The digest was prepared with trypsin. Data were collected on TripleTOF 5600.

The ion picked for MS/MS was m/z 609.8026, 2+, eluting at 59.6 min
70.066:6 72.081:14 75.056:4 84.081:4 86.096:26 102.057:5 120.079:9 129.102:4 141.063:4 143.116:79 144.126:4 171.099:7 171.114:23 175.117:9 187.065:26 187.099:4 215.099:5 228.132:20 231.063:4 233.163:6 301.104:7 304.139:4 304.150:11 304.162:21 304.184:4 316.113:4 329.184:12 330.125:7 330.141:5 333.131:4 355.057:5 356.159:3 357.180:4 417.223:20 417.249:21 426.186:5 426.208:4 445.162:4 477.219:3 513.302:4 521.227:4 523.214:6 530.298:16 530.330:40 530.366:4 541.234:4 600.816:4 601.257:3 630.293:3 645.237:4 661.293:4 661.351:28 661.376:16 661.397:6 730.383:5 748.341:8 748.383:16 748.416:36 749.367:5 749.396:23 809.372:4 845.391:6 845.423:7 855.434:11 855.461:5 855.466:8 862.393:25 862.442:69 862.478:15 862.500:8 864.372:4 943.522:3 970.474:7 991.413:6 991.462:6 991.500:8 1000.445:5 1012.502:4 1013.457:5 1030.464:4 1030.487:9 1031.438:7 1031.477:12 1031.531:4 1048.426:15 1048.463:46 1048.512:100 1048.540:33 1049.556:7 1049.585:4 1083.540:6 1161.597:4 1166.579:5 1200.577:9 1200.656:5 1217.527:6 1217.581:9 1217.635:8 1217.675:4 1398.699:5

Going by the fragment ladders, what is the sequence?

From precursor m/z 609.8026 and charge 2+, the neutral mass comes to 1217.591 Da.

y series from the C-terminal end, starting value H2O + H+ (19.018):
y1 175.117: +156.099 = R
y2 304.162: +129.045 = E
y3 417.249: +113.087 = L/I
y4 530.330: +113.081 = L/I
y5 661.376: +131.046 = M
y6 748.416: +87.040 = S
y7 862.442: +114.026 = N
y8 991.500: +129.058 = E
y9 1048.512: +57.012 = G
y10 1161.597: +113.085 = L/I
From the end of the y ladder to the whole peptide (MH+): 57.00 = G

b ions read from the N-terminal end; the starting point is a proton (1.007):
b2 171.114: +170.107 = possibly A + V, or G + L/I (order not shown)
b3 228.132: +57.018 = G
b4 357.180: +129.048 = E

Peptide: GIGENSMLIER | calculated mass: 1217.607 Da. The mass differences alone cannot distinguish L from I.

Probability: 0.99
Interpreted peaks: {"175.117": "y1", "304.162": "y2", "417.249": "y3", "530.330": "y4", "661.376": "y5", "748.416": "y6", "862.442": "y7", "991.500": "y8", "1048.512": "y9", "1161.597": "y10", "171.114": "b2", "228.132": "b3", "357.180": "b4", "513.302": "y4-17", "730.383": "y6-18", "845.423": "y7-17", "1030.487": "y9-18", "1031.477": "y9-17", "541.234": "b6-17", "143.116": "a2", "329.184": "a4", "600.816": "precursor-18(2+)", "86.096": "imm. L/I", "102.057": "imm. E"}